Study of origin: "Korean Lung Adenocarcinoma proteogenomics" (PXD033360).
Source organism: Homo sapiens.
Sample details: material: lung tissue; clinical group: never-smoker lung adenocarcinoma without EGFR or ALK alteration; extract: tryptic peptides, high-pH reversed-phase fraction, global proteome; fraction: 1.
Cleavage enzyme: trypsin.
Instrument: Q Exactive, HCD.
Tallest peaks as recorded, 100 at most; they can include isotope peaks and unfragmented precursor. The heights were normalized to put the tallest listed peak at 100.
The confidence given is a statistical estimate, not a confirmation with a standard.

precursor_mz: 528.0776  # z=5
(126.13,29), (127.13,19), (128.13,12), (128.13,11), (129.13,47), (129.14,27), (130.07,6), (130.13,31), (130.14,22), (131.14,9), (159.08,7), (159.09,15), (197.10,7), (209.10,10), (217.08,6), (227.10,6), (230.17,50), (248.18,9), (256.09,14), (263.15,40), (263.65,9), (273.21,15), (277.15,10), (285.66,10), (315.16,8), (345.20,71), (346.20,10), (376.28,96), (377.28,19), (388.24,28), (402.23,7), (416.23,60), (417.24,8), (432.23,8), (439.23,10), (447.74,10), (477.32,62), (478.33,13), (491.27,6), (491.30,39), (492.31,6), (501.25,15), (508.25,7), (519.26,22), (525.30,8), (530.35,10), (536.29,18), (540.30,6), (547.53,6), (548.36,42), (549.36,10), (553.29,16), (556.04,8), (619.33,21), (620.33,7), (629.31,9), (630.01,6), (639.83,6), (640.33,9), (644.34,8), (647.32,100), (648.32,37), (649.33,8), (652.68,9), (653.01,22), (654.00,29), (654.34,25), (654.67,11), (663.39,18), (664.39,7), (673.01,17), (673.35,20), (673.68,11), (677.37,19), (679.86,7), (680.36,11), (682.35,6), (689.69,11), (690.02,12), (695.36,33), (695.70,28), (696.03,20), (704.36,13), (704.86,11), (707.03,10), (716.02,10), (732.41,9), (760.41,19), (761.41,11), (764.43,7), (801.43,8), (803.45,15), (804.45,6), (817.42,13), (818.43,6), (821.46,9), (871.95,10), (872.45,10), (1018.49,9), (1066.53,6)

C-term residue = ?
Lysine [K].

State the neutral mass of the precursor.
2635.352 Da, i.e. (m/z − 1.00728) × 5.

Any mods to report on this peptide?
Yes, modified as follows: a TMT 6/10/11-plex tag on the N-terminus and a TMT 6/10/11-plex tag on K19.

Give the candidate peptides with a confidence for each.
[TMT6plex]-DAHQGRPTWALRPEDGEDK[TMT6plex] (0.99)

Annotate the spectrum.
376.28: y1
345.20: b1
416.23: b2
230.17: tag ion
129.13: tag reporter
491.30: y2
695.36: y16(3+)
130.13: tag reporter
126.13: tag reporter
654.00: b15(3+)
695.70: y16(3+) iso1
388.24: a2
129.14: tag reporter
654.34: b15(3+) iso1
130.14: tag reporter
653.01: y15(3+) iso1
673.35: b16(3+) iso1
696.03: y16(3+) iso2
377.28: y1 iso1
677.37: y4
127.13: tag reporter
673.01: b16(3+)
553.29: b3
159.09: imm W
128.13: tag reporter
673.68: b16(3+) iso2
680.36: y10(2+) iso1
654.67: b15(3+) iso2
128.13: tag reporter
209.10: internal-AH
716.02: b17(3+)
447.74: b6(2+)
872.45: y13(2+) iso1
439.23: b6-NH3(2+)
346.20: b1 iso1
277.15: b3(2+)
871.95: y13(2+)
652.68: y15(3+)
131.14: tag reporter
640.33: b9(2+) iso1
1018.49: y7
644.34: y9(2+)
417.24: b2 iso1
525.30: a3
801.43: b12-NH3(2+)
679.86: y10(2+)
492.31: y2 iso1
639.83: b9(2+)
540.30: b12(3+)
227.10: internal-PE

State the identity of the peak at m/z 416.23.
m/z: 416.23 | Ion: b2 | Description: the first 2 residues (DA), charge 1+